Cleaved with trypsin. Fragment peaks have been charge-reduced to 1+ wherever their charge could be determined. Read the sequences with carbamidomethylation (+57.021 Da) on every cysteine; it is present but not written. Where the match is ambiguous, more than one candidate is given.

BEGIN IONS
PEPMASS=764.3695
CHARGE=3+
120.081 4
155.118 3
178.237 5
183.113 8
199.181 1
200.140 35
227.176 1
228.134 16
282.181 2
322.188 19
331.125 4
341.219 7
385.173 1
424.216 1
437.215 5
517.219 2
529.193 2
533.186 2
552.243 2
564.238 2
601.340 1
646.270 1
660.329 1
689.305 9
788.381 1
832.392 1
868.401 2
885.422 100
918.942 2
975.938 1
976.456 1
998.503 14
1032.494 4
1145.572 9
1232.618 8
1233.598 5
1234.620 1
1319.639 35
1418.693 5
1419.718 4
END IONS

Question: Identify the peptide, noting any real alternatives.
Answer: {"NLLDSSGGEVSSFIPVHDDFR": "secure"}

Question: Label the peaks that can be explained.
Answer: 120.081 = immonium F | 199.181 = int. LL-CO | 200.140 = a2 | 227.176 = int. LL | 228.134 = b2 | 322.188 = y2 | 331.125 = int. SGGE | 341.219 = b3 | 437.215 = y3 | 552.243 = y4 | 564.238 = int. PVHDD | 660.329 = y11++ | 689.305 = y5 | 788.381 = y6 | 868.401 = y7-NH3 | 885.422 = y7 | 918.942 = b18-H2O++ | 975.938 = y18++ | 976.456 = b19-H2O++ | 998.503 = y8 | 1032.494 = y19++ | 1145.572 = y9 | 1232.618 = y10 | 1319.639 = y11 | 1418.693 = y12

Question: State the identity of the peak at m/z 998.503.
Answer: What appears at m/z 998.503 is y8, namely the last 8 residues (IPVHDDFR), charge 1+.